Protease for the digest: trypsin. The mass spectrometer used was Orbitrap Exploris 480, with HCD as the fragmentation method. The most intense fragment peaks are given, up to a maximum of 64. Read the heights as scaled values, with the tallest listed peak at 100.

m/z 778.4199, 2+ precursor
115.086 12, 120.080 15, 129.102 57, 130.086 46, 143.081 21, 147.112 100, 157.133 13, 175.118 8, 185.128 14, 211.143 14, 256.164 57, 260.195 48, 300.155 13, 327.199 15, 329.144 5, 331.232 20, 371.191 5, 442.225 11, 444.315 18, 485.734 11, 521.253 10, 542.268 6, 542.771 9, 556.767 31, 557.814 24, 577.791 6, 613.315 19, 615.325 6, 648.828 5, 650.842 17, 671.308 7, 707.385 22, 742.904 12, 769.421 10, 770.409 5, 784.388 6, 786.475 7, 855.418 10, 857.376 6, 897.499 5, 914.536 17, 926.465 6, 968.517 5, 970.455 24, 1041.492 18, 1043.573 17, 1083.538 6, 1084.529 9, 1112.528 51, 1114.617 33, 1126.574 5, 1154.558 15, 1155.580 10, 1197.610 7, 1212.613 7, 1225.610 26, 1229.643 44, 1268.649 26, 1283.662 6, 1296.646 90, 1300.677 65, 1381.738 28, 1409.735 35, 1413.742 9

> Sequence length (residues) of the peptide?
Residue count: 15.

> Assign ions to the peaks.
{"y1": 147.112, "y2": 260.195, "y3": 331.232, "y4": 444.315, "y7": 786.475, "y8": 914.536, "y9": 1043.573, "y10": 1114.617, "y10²⁺": 557.814, "y11": 1229.643, "y11²⁺": 615.325, "y12": 1300.677, "y12²⁺": 650.842, "y13²⁺": 707.385, "y14²⁺": 742.904, "b2": 143.081, "b3": 256.164, "b4": 327.199, "b5": 442.225, "b9": 926.465, "b11": 1112.528, "b11²⁺": 556.767, "b12": 1225.610, "b12²⁺": 613.315, "b13": 1296.646, "b13²⁺": 648.828, "b14": 1409.735, "y1-H2O": 129.102, "y1-NH3": 130.086, "y11-NH3": 1212.613, "y12-NH3": 1283.662, "a2": 115.086, "a11": 1084.529, "a12": 1197.610, "a13": 1268.649, "a14": 1381.738, "precursor-H2O²⁺": 769.421, "int(AI-CO)": 157.133, "int(AI)": 185.128, "int(IAD)": 300.155, "int(AEQ)": 329.144, "int(AIAD)": 371.191}

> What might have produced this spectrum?
AAIADAEQRGELAIK (99%)

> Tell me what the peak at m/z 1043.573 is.
You are looking at y9 at m/z 1043.573, which corresponds to the last 9 residues (EQRGELAIK), charge 1+.